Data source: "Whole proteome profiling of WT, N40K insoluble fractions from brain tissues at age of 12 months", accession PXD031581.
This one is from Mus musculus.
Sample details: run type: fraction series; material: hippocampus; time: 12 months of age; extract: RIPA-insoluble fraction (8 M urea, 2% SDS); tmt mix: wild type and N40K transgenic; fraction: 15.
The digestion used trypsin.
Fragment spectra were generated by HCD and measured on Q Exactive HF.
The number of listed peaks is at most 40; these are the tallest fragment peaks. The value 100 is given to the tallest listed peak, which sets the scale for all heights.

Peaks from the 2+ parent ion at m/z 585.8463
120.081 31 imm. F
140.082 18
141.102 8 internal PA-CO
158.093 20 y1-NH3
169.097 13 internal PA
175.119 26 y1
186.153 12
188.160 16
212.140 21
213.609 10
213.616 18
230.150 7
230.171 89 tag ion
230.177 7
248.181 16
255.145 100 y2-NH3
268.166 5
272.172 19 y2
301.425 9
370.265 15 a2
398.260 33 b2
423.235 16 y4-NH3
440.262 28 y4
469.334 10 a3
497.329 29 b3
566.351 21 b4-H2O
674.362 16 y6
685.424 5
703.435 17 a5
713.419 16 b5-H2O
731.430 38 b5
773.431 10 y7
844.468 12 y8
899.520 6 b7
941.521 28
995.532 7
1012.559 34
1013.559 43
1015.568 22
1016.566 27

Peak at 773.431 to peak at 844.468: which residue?
The step is 71.037; alanine (A) has residue mass 71.037 and matches it.

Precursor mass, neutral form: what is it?
Subtract 1.00728 from the m/z and multiply the result by 2: 1169.678 Da.

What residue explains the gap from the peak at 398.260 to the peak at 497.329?
Spacing 99.069 -> valine (V), residue mass 99.068.

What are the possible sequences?
[TMT6plex]-PAVSFPAPR [99%]